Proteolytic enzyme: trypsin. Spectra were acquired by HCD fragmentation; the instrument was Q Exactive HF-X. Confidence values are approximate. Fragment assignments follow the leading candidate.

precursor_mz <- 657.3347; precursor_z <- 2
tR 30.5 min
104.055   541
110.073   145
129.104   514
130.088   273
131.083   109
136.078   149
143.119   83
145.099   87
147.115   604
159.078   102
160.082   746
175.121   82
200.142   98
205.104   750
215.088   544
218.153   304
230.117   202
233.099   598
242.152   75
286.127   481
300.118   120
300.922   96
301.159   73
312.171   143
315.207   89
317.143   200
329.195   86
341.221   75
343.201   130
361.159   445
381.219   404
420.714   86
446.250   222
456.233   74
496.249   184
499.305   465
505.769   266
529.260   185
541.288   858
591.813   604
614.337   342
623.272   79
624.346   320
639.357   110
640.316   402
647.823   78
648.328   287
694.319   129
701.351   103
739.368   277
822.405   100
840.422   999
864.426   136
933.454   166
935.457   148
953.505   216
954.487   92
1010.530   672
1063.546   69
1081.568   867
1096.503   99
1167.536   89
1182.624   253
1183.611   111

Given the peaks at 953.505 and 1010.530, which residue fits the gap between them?
gap=57.025; residue=glycine (G); residue mass=57.021

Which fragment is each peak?
104.055 -> imm M, 129.104 -> y_1-18, 130.088 -> y_1-17, 136.078 -> imm Y, 147.115 -> y_1, 200.142 -> y_2-18, 205.104 -> a_2, 215.088 -> b_2-18, 218.153 -> y_2, 230.117 -> TAG internal, 233.099 -> b_2, 242.152 -> AGI internal, 286.127 -> b_3-18, 343.201 -> TAGI internal, 361.159 -> b_4, 381.219 -> y_3, 420.714 -> y_7^2+, 456.233 -> b_5-18, 496.249 -> y_4, 505.769 -> y_9^2+, 541.288 -> y_10^2+, 591.813 -> y_11^2+, 624.346 -> y_5, 648.328 -> precursor-18^2+, 739.368 -> y_6, 822.405 -> y_7-18, 840.422 -> y_7, 933.454 -> b_9, 953.505 -> y_8, 1010.530 -> y_9, 1081.568 -> y_10, 1182.624 -> y_11

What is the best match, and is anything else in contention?
MTAGITDKDYAK (firm, 99%)

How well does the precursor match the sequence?
The deviation from the calculated m/z of 657.3239 is +16.4 ppm.

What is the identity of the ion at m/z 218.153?
The ion y_2 gives the peak at m/z 218.153; it corresponds to the last 2 residues (AK), charge 1+.